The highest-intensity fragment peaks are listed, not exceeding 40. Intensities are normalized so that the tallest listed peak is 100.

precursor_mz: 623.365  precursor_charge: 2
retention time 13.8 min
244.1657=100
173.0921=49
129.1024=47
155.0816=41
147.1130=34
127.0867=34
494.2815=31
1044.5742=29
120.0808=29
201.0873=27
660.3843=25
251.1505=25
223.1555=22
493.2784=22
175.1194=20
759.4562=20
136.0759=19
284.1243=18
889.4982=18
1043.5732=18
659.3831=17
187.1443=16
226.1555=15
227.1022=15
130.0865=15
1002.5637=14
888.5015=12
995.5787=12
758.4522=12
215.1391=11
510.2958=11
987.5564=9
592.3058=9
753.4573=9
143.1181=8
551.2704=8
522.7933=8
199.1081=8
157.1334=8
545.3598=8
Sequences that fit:
1. HLLEPIALDPK (confidence 90%)
Bond coverage: 4 of 10
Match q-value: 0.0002
Precursor neutral mass: 1244.715 Da
Annotation:
244.1657=100 [y2]
173.0921=49 [?]
129.1024=47 [y1-H2O]
155.0816=41 [?]
147.1130=34 [y1]
127.0867=34 [?]
494.2815=31 [?]
1044.5742=29 [?]
120.0808=29 [?]
201.0873=27 [?]
660.3843=25 [?]
251.1505=25 [b2]
223.1555=22 [a2]
493.2784=22 [b4]
175.1194=20 [?]
759.4562=20 [?]
136.0759=19 [?]
284.1243=18 [?]
889.4982=18 [?]
1043.5732=18 [?]
659.3831=17 [?]
187.1443=16 [?]
226.1555=15 [y2-H2O]
227.1022=15 [?]
130.0865=15 [y1-NH3]
1002.5637=14 [b9]
888.5015=12 [?]
995.5787=12 [y9]
758.4522=12 [?]
215.1391=11 [?]
510.2958=11 [int. PIALD]
987.5564=9 [?]
592.3058=9 [?]
753.4573=9 [y7]
143.1181=8 [?]
551.2704=8 [?]
522.7933=8 [?]
199.1081=8 [?]
157.1334=8 [?]
545.3598=8 [?]

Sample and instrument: Conditions of this sample: strain: H9c2. Proteolysis: trypsin. For these spectra the fragmentation method was HCD.